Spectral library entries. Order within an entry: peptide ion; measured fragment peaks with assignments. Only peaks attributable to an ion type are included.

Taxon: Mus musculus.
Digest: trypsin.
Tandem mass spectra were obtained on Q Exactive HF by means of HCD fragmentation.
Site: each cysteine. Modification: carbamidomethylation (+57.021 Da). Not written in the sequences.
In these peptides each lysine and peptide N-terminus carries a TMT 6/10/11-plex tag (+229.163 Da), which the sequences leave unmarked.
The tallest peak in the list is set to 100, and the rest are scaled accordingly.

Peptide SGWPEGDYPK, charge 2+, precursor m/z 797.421
```
1121.512,6 b_8
1035.539,25 y_7 isotope
1034.536,25 y_7
958.447,39 b_7
937.483,4 y_6
808.441,13 y_5
786.399,9 b_5
758.404,4 a_5
636.392,53 y_3
618.381,5 y_3-H2O
562.215,5 int(PEGDY)
560.303,60 b_3
532.308,92 a_3
473.329,100 y_2
399.151,17 int(PEGD)
376.276,41 y_1
374.224,70 b_2
356.213,4 b_2-H2O
346.229,11 a_2
317.202,29 b_1
289.207,12 a_1
284.124,4 int(PEG)
230.170,97 intact tag
227.103,8 int(PE)
199.108,4 int(PE-CO)
159.092,4 imm. W
136.076,8 imm. Y
```
Estimated confidence: 99%

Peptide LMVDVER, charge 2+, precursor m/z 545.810
```
787.458,5 b_5
748.366,6 y_6
688.390,45 b_4
573.362,7 b_3
474.295,14 b_2
403.230,27 y_3
346.143,6 int(MVD)
343.254,26 b_1
315.259,17 a_1
287.135,5 y_2-NH3
230.170,100 intact tag
175.119,36 y_1
158.092,6 y_1-NH3
112.087,4 imm. R-NH3
102.055,4 imm. E
```
Estimated confidence: 99%

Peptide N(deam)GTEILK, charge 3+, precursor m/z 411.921
```
745.392,9 b_5
717.397,7 a_5
632.309,78 b_4
614.298,5 b_4-H2O
604.314,44 a_4
602.444,4 y_3
503.266,26 b_3
489.360,75 y_2
485.256,16 b_3-H2O
475.272,14 a_3
402.218,6 b_2
376.275,100 y_1
345.197,49 b_1
230.170,37 intact tag
102.055,13 imm. E
```
Estimated confidence: 99%